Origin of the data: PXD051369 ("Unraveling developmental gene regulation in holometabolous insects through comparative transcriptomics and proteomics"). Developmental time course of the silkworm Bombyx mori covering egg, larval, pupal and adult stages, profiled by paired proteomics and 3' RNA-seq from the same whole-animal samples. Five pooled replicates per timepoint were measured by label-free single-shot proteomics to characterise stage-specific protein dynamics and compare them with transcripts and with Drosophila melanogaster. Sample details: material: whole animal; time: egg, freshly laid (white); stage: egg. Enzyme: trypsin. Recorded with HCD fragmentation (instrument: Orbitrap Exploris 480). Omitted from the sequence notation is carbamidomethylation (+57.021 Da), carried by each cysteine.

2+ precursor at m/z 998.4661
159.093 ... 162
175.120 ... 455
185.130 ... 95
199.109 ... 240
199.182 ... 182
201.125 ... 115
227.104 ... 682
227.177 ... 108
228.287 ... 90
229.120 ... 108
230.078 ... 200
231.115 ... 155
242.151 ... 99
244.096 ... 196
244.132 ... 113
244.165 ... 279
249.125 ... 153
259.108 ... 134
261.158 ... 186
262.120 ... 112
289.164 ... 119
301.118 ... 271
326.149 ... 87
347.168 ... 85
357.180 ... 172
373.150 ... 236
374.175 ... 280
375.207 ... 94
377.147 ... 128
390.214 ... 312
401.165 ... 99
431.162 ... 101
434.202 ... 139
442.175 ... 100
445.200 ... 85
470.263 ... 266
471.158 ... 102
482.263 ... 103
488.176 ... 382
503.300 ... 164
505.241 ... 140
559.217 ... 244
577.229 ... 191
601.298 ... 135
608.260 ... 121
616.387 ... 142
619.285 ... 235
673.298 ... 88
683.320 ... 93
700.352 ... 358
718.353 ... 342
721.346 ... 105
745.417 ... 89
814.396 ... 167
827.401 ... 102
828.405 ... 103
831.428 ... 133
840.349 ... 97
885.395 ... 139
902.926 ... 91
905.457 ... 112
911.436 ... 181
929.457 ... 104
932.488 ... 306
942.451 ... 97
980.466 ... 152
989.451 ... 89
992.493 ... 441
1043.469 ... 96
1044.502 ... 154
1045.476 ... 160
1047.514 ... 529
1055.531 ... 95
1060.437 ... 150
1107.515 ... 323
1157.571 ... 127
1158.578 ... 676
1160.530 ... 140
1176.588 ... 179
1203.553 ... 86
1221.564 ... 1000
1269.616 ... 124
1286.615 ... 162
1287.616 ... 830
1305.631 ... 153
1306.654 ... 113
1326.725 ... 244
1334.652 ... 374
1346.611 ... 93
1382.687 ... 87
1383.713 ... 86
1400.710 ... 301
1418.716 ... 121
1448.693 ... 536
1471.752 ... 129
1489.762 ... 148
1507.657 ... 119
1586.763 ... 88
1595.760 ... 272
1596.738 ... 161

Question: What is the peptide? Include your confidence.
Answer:
- SSPEFNINDSCELLTNR [99%]

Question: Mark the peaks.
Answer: y10 = 1221.56 | y12 = 1448.69 | y1 = 175.12 | y8 = 992.49 | y11 = 1334.65 | y9 = 1107.52 | y3 = 390.21 | PEF internal = 374.18 | y13 = 1595.76 | y15++ = 911.44 | y4 = 503.30 | y5 = 616.39 | y2 = 289.16 | a3 = 244.13 | y7 = 905.46 | b4 = 401.17 | FNI internal = 375.21 | y15-NH3++ = 902.93 | y6 = 745.42 | prec-H2O++ = 989.45 | y10-H2O = 1203.55

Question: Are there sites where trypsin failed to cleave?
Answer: Missed cleavages: none.

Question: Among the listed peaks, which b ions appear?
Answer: b4.

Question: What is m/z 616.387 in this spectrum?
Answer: The peak at m/z 616.387 is y5: the last 5 residues (LLTNR), charge 1+.